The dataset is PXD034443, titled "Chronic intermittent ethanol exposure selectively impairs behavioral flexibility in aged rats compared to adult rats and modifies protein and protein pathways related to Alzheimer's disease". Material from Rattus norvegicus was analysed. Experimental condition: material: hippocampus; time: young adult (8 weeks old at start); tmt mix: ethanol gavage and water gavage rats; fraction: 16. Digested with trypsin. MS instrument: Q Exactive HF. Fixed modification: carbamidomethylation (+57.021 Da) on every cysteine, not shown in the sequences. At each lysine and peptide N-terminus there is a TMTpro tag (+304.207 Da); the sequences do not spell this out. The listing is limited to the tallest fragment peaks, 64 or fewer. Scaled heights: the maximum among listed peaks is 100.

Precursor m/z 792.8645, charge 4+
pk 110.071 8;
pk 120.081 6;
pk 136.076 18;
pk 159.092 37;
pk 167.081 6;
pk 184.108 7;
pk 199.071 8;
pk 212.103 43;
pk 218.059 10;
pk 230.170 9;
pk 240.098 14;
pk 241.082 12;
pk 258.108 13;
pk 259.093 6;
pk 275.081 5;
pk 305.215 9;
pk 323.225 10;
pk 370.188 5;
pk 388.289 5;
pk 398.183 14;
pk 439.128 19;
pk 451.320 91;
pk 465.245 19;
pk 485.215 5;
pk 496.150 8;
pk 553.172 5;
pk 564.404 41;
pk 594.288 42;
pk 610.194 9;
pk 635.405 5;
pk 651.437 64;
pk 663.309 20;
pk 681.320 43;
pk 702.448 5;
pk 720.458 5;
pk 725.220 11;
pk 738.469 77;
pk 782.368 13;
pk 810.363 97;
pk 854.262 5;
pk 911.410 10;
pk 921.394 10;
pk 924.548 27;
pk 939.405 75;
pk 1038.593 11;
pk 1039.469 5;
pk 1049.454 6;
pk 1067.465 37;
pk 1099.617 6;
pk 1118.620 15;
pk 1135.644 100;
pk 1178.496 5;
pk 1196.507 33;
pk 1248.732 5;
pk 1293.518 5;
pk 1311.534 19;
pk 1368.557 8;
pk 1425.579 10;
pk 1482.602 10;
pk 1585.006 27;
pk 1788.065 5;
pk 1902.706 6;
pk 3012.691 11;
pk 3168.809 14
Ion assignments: y1 = 451.320, y2 = 564.404, y3 = 651.437, y4 = 738.469, y5 = 924.548, y6 = 1038.593, y7 = 1135.644, y8 = 1248.732, b1 = 465.245, b2 = 594.288, b3 = 681.320, b4 = 810.363, b5 = 939.405, b6 = 1067.465, b7 = 1196.507, b8 = 1311.534, b9 = 1368.557, b10 = 1425.579, b11 = 1482.602, y4-H2O = 720.458, y7-NH3 = 1118.620, b3-H2O = 663.309, b5-H2O = 921.394, b6-H2O = 1049.454, b7-H2O = 1178.496, b8-H2O = 1293.518, b14-H2O = 1902.706, a4 = 782.368, a5 = 911.410, a6 = 1039.469, PN-CO internal = 184.108, PN internal = 212.103, GC internal = 218.059, EQ-H2O internal = 240.098, EE-H2O internal = 241.082, EQ internal = 258.108, EE internal = 259.093, GGC internal = 275.081, PNW internal = 398.183, CYD internal = 439.128, PNWS internal = 485.215, GCYD internal = 496.150, imm(Y) = 136.076, imm(W) = 159.092, whole tag = 305.215
ID: CESEEQEDGGGCYDIPNWSSLK
Certainty: firm
Elemental formula: C121[13C]14H204N30[15N]4O49S2
Theoretical neutral mass: 3167.4309 Da
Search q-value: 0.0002
Source protein: Glycogen debranching enzyme (Agl, A6HVA9)
Location: 911-932
Protein's organism: Rattus norvegicus